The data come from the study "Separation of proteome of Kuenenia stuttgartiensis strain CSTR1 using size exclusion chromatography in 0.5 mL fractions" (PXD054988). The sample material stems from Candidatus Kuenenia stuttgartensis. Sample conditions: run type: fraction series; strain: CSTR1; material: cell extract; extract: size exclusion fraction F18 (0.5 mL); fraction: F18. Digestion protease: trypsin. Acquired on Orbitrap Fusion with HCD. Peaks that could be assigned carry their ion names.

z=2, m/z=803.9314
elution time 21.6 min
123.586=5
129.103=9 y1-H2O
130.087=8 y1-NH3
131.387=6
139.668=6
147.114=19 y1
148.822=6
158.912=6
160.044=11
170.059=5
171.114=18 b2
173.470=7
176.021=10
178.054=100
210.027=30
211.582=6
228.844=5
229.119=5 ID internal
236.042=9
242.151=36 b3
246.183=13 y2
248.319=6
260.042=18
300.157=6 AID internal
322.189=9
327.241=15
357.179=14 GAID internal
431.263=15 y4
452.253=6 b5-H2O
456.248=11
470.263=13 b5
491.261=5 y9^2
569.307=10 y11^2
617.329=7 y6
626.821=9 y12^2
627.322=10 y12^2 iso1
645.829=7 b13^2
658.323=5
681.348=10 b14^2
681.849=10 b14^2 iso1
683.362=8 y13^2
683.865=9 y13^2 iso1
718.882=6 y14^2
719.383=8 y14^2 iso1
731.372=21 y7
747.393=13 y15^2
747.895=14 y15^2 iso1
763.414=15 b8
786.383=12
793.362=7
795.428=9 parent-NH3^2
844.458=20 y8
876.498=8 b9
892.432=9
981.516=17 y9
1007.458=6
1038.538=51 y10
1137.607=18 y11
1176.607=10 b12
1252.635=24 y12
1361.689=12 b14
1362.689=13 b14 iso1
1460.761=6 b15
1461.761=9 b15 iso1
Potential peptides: {"IGAIDVGHLNADNAVK": "almost certain, 99%"}
Mods: none; Chemical formula: C69H115N21O23; Precursor mass error: +0.5 ppm; Intensity explained: 63%